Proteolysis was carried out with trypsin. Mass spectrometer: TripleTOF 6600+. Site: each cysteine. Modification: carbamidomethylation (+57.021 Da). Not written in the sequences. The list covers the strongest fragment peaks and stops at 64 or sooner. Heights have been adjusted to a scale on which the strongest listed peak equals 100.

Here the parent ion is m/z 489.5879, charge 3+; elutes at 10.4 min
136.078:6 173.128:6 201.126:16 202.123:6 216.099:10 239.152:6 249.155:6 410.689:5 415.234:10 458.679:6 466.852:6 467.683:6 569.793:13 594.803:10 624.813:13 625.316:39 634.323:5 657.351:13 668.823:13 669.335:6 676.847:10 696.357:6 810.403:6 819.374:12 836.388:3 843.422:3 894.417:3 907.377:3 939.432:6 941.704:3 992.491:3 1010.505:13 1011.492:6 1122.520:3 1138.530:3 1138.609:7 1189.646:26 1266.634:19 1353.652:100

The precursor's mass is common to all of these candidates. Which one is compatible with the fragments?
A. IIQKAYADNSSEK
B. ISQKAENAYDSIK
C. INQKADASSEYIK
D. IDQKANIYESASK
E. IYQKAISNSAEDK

Option B: ISQKAENAYDSIK.

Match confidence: 0.99
Peaks accounted for: Y immonium at 136.08, a2 at 173.13, b2 at 201.13, SQ internal at 216.10, y10++ at 569.79, y11-H2O++ at 624.81, y5 at 625.32, b6 at 657.35, y12-NH3++ at 668.82, y6 at 696.36, y7 at 810.40, y8 at 939.43, y11 at 1266.63, y12 at 1353.65